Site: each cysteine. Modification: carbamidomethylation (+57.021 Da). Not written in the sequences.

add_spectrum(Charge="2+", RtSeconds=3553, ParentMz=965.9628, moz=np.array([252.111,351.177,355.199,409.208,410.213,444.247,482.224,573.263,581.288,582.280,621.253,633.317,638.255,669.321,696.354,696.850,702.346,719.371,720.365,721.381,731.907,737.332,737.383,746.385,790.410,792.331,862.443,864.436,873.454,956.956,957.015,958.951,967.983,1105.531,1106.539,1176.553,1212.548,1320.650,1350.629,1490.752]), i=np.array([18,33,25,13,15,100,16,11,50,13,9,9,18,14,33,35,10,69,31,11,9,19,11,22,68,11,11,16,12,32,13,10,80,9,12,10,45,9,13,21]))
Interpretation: HNVMVSSEWAAPNVFDK - 99%
PTMs: none
Chemical formula: C86H127N23O26S
Calculated monoisotopic mass: 1929.9043 Da
Precursor mass error: +3.5 ppm
Intensity explained: 41%
Cleavages seen: 7 of 16
Measured neutral mass: 1929.911 Da
Order not shown by the fragments: H1-N2, S6-A10, P12-V14, F15-K17
Annotated peaks:
252.111,b2
351.177,b3
409.208,y3
482.224,b4
573.263,internal PNVFD
581.288,b5
702.346,y6-17
719.371,y6
737.332,b7-18
790.410,y7
956.956,p-18(2+)
1212.548,b11
1350.629,y12

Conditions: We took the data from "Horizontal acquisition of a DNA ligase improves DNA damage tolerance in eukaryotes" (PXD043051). Origin (species): Adineta vaga. Experimental condition: material: whole animal soluble protein extract. Proteins were digested with trypsin. The mass spectrometer used for acquisition was timsTOF Pro.